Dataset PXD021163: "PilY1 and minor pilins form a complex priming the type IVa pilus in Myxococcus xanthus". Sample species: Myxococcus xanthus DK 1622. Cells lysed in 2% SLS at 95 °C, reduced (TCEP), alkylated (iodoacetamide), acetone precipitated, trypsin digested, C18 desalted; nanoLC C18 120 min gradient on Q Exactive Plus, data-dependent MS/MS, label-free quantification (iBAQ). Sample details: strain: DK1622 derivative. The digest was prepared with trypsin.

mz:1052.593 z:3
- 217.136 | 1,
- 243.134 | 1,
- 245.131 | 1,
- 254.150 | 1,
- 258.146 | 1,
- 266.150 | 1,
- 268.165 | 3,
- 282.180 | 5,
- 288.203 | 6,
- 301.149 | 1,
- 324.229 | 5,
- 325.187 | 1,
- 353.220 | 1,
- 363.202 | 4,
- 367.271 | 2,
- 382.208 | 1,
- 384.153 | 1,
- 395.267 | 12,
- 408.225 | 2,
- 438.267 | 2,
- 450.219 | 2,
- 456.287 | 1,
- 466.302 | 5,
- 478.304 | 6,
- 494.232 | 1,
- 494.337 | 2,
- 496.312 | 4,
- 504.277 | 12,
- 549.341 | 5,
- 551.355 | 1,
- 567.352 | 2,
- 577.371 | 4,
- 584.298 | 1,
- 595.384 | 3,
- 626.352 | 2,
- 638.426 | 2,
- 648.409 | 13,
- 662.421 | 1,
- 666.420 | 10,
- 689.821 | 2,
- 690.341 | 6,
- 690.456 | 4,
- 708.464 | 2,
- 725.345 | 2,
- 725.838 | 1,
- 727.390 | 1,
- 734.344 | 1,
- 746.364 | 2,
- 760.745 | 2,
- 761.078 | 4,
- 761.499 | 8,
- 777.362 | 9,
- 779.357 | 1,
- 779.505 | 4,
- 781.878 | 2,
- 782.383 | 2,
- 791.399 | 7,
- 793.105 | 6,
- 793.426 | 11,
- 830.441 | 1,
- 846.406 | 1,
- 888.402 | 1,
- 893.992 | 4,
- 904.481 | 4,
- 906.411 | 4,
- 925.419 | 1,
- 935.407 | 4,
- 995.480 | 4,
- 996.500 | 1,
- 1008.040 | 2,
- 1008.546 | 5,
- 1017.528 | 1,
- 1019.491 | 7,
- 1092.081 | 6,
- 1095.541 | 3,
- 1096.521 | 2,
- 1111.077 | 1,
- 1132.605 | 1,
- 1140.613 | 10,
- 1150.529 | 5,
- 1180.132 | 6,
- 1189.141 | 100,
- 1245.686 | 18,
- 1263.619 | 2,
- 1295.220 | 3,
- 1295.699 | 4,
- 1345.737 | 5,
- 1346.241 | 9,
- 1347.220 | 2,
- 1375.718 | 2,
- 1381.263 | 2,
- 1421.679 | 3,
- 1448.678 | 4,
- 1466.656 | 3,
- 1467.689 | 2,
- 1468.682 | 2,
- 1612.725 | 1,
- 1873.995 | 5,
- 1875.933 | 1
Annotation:
288.203,y2 +LR
504.277,y4 +SE
893.992,y16++
1008.040,y18++ +PM
1092.081,y20++ +PA
1140.613,y21++ +P
1189.141,y22++ +P
1245.686,y23++ +L
1295.220,y24++ +V
1345.737,y25++ +T
1381.263,y26++ +A
282.180,b3 +APL
395.267,b4 +L
466.302,b5 +A
567.352,b6 +T
666.420,b7 +V
779.505,b8 +L
301.149,y5-H2O++
1180.132,y22-H2O++
549.341,b6-H2O
648.409,b7-H2O
761.499,b8-H2O
367.271,a4
638.426,a7
243.134,int(EL)
266.150,int(PPA)
324.229,int(PLL)
325.187,int(QPV)
363.202,int(PPPA)
496.312,int(PLLAT)
595.384,int(PLLATV)
1346.241,y25++ iso1
Plausible peptides:
1. APLLATVLPPPAPMPPPQPVVRPISDSELR (confidence 90%)
Elemental formula: C145H239N37O39S | Calculated monoisotopic mass: 3154.7577 Da | Intensity explained: 60% | Cleavages seen: 12 of 29 | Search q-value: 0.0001 | Species: Myxococcus xanthus | Order taken from the database: A1-L3, P11-A12, P13-M14, P15-D26, S27-E28, L29-R30